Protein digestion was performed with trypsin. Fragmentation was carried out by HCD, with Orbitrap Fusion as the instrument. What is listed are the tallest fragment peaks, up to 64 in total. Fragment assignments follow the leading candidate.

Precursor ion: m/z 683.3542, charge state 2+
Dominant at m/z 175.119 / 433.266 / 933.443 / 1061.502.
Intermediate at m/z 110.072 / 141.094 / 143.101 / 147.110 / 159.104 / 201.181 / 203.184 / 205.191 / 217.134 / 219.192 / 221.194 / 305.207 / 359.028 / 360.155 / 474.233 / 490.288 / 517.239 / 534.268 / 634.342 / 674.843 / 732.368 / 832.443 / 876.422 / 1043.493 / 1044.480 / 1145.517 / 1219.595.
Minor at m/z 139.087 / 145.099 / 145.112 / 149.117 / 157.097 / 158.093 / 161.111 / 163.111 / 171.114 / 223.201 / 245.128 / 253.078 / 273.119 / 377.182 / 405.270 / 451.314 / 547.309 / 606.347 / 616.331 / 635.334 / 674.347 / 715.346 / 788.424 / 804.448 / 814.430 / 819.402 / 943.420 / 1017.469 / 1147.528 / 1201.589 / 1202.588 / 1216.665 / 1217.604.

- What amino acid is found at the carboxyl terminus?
  Arginine, R.

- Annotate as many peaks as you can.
  175.119 (y(1)+); 534.268 (y(4)+); 732.368 (y(6)+); 819.402 (y(7)+); 876.422 (y(8)+); 933.443 (y(9)+); 433.266 (b(1)+); 490.288 (b(2)+); 547.309 (b(3)+); 634.342 (b(4)+); 832.443 (b(6)+); 158.093 (y(1)-NH3+); 273.119 (y(2)-NH3+); 517.239 (y(4)-NH3+); 715.346 (y(6)-NH3+); 616.331 (b(4)-H2O+); 814.430 (b(6)-H2O+); 606.347 (a(4)+); 804.448 (a(6)+); 674.347 (parent-H2O++); 674.843 (parent-NH3++); 217.134 (int. PF-CO); 245.128 (int. PF); 360.155 (int. PFD)

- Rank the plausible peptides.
  [iTRAQ8plex]-QGGSPTPFDR, very high